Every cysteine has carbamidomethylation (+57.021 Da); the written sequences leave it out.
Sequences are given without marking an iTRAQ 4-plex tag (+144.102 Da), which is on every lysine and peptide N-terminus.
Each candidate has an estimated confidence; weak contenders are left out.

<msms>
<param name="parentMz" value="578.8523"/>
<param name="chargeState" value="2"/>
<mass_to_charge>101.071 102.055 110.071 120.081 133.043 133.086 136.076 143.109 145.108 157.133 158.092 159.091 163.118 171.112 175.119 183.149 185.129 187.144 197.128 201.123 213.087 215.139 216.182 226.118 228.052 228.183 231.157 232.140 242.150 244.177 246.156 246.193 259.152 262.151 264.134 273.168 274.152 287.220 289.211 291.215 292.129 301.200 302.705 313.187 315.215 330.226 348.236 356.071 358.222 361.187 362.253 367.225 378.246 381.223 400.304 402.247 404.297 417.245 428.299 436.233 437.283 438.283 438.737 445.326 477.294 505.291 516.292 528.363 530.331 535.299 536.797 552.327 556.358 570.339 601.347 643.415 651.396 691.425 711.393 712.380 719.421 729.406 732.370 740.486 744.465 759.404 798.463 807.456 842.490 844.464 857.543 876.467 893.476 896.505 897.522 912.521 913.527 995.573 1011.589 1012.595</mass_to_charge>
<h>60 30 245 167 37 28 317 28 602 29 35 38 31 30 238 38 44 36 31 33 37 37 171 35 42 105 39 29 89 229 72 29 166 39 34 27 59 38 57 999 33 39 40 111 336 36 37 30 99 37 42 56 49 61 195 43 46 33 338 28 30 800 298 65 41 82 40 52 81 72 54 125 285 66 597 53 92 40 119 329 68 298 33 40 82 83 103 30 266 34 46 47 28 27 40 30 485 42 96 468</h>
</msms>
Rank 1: VALQYFK
Confidence in the match: very high
Modified residues: only the fixed ones
Elemental formula: C51[13C]6H89N11[15N]2O12
Theoretical neutral mass: 1155.6896 Da
Intensity explained: 61%
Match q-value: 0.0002
Stretches of unproven order: none
Annotation: imm Q at 101.071, imm F at 120.081, imm Y at 136.076, whole tag at 145.108, int AL-CO at 157.133, int AL at 185.129, a1 at 216.182, int LQ at 242.150, b1 at 244.177, int QY-CO at 264.134, a2 at 287.220, y1 at 291.215, int QY at 292.129, int ALQ at 313.187, b2 at 315.215, a3 at 400.304, b3 at 428.299, y2 at 438.283, a4 at 528.363, b4 at 556.358, prec-NH3 2+ at 570.339, y3 at 601.347, a5 at 691.425, y4-H2O at 711.393, y4-NH3 at 712.380, b5 at 719.421, y4 at 729.406, y5 at 842.490, y6-NH3 at 896.505, y6 at 913.527

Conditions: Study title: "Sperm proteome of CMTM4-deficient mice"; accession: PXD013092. Organism of origin: Mus musculus. Sample conditions: material: sperm; itraq mix: Cmtm4 knockout and wild type. The peptides result from digestion with trypsin. The measurements were made on Q Exactive.